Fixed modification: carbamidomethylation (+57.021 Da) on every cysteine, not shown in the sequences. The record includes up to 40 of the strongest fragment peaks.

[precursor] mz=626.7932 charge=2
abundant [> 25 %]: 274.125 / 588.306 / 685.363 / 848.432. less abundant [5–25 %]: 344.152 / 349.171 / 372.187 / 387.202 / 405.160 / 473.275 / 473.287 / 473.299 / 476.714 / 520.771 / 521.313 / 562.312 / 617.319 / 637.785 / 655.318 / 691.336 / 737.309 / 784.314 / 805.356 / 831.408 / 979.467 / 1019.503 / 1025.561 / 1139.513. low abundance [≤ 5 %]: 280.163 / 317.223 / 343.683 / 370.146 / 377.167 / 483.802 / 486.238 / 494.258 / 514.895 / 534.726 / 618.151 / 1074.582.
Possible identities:
* LCMYPDGGIAR (high, 99%)
Molecular formula: C53H85N15O16S2; Monoisotopic mass: 1251.5740 Da; Precursor error: -1.7 ppm; Cleavages seen: 6 of 10; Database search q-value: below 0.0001; From protein: Probable allantoicase (SPAC1F7.09c, Q09913); Position in protein: 163-173; Precursor neutral mass: 1251.572 Da
Assigned peaks: 685.363 y7, 848.432 y8, 274.125 b2, 588.306 y6, 979.467 y9, 473.287 y5, 405.160 b3, 831.408 y8-NH3, 1139.513 y10, 377.167 a3

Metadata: The sample is from Schizosaccharomyces pombe 927. Anti-cMyc immunoprecipitation from mitochondria (Mg2+), short SDS-PAGE migration, Coomassie staining, in-gel trypsin digestion; nanoElute C18 Aurora column 100 min gradient, timsTOF Pro PASEF DDA, m/z 100-1700. Experimental condition: material: mitochondria; extract: anti-cMyc immunoprecipitate. Enzymatic digestion was performed using trypsin. Instrument for these spectra: timsTOF Pro.